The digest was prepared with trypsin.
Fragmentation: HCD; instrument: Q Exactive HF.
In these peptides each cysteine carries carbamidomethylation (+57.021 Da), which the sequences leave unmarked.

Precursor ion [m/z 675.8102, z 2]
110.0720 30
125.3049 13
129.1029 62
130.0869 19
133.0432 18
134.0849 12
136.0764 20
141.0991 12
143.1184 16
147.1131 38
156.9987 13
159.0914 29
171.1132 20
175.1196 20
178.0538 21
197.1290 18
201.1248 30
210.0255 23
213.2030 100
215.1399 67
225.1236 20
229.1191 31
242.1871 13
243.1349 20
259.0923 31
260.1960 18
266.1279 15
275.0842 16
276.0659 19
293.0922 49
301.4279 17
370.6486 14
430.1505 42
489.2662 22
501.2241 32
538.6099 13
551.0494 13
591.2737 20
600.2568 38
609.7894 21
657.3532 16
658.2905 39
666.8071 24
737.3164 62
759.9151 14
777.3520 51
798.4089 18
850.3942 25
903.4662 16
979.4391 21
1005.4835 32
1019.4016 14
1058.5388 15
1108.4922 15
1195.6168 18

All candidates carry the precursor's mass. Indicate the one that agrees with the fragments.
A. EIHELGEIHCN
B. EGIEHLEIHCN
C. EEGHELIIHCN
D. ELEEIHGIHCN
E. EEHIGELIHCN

D
b and y ions with a match: 6 for A, 4 for B, 5 for C, 11 for D and 5 for E.

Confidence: near certain
Interpreted peaks: {"215.1399": "a2+", "737.3164": "y6+", "293.0922": "y2+", "430.1505": "y3+", "600.2568": "y5+", "501.2241": "b4+", "110.0720": "imm(H)", "850.3942": "y7+", "666.8071": "p-H2O++", "609.7894": "b10++", "979.4391": "y8+", "243.1349": "b2+", "225.1236": "b2-H2O+", "276.0659": "y2-NH3+", "133.0432": "imm(C(cam))", "275.0842": "y2-H2O+", "903.4662": "b8-H2O+", "1058.5388": "b9+", "1108.4922": "y9+"}